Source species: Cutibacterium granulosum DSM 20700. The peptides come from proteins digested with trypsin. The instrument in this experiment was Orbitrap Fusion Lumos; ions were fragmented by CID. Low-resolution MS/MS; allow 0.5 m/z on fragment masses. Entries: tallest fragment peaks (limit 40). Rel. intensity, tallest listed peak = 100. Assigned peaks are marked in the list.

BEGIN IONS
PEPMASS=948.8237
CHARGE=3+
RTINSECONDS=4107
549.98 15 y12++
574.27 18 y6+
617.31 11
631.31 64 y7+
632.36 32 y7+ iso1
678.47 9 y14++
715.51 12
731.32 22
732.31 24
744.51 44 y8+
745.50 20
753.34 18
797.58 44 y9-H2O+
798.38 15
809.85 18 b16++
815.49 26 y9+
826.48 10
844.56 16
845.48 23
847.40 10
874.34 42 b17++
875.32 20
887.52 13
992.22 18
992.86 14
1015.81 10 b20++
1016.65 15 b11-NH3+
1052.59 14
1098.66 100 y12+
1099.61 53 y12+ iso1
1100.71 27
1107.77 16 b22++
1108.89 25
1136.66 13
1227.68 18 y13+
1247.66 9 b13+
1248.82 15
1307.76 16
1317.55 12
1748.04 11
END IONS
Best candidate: AALAAHGLNLTDVLEQEPDAALGN[+0.9840]GGLGR
Estimated probability: 80%
Also possible: none in contention
Precursor neutral mass: 2843.449 Da